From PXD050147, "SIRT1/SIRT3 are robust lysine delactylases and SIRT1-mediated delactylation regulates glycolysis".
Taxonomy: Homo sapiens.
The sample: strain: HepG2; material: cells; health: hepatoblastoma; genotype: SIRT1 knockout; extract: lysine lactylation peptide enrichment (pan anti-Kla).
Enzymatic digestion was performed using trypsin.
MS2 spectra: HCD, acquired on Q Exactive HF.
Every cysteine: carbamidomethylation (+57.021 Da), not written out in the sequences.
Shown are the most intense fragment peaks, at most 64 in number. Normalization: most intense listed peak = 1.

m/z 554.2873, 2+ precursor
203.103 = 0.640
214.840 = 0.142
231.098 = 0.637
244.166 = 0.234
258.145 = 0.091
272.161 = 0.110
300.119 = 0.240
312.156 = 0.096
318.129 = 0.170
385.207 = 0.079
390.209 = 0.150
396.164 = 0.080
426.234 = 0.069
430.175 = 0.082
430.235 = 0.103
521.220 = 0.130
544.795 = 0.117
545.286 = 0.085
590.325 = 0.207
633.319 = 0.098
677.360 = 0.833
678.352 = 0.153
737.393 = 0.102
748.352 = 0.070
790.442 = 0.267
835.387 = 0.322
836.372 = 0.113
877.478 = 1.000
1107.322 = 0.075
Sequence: TESISK(lac)TNR, probability 0.90
Mods: lactylation on K6 | Calculated monoisotopic mass: 1106.5568 Da | Precursor error: +3.0 ppm | Backbone bonds with an ion: 5 of 8 | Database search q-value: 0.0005 | Protein match: MKI67 FHA domain-interacting nucleolar phosphoprotein (NIFK, Q9BYG3) | Organism: Homo sapiens | Measured neutral mass: 1106.560 Da
Matched peaks:
203.103 = 0.640 [a2]
214.840 = 0.142 [none]
231.098 = 0.637 [b2]
244.166 = 0.234 [none]
258.145 = 0.091 [none]
272.161 = 0.110 [none]
300.119 = 0.240 [b3-H2O]
312.156 = 0.096 [none]
318.129 = 0.170 [b3]
385.207 = 0.079 [none]
390.209 = 0.150 [y3]
396.164 = 0.080 [none]
426.234 = 0.069 [none]
430.175 = 0.082 [none]
430.235 = 0.103 [y7-H2O(2+)]
521.220 = 0.130 [none]
544.795 = 0.117 [none]
545.286 = 0.085 [precursor-H2O(2+)]
590.325 = 0.207 [y4]
633.319 = 0.098 [none]
677.360 = 0.833 [y5]
678.352 = 0.153 [none]
737.393 = 0.102 [none]
748.352 = 0.070 [none]
790.442 = 0.267 [y6]
835.387 = 0.322 [none]
836.372 = 0.113 [none]
877.478 = 1.000 [y7]
1107.322 = 0.075 [none]